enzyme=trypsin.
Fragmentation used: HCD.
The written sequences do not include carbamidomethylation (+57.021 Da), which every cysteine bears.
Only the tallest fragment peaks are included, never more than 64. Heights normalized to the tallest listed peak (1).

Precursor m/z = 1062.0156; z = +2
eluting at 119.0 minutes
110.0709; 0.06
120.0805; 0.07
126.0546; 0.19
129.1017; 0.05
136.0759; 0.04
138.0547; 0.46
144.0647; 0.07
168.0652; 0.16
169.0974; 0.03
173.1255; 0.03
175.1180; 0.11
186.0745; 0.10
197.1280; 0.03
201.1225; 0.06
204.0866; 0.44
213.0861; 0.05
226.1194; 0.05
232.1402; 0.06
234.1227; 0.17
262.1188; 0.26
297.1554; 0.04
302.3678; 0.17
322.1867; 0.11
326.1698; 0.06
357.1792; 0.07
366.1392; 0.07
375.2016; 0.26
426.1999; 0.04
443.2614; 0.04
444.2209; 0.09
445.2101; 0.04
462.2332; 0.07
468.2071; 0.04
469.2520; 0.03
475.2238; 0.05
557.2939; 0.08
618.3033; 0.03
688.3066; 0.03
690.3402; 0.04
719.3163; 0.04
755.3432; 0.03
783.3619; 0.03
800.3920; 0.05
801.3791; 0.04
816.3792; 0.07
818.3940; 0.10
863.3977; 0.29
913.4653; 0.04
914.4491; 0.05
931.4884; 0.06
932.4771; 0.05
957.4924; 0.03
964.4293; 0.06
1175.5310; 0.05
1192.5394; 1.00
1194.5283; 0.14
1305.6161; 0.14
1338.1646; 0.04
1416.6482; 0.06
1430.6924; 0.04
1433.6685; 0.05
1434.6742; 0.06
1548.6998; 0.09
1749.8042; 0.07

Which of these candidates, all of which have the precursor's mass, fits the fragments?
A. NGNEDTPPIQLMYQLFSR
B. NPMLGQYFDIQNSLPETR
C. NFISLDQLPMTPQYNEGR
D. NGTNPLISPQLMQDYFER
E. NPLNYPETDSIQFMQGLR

NFISLDQLPMTPQYNEGR (C). Counting the matched b and y ions gives 1 for A, 1 for B, 15 for C, 1 for D and 1 for E.

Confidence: 99%
Assigned peaks: y1 +R 175.1180; y2 +G 232.1402; y4 +NE 475.2238; y7 +PQY 863.3977; y8 +T 964.4293; y10 +PM 1192.5394; y11 +L 1305.6161; y12 +Q 1433.6685; y13 +D 1548.6998; b2 +NF 262.1188; b3 +I 375.2016; b4 +S 462.2332; b6 +LD 690.3402; b7 +Q 818.3940; b8 +L 931.4884; y10-NH3 1175.5310; y12-NH3 1416.6482; b4-H2O 444.2209; b4-NH3 445.2101; b7-H2O 800.3920; b7-NH3 801.3791; b8-H2O 913.4653; b8-NH3 914.4491; a2 234.1227; internal-IS-CO 173.1255; internal-IS 201.1225; internal-PQ 226.1194; internal-LDQ 357.1792; immonium F 120.0805; immonium Y 136.0759; b8 isotope 932.4771; y12 isotope 1434.6742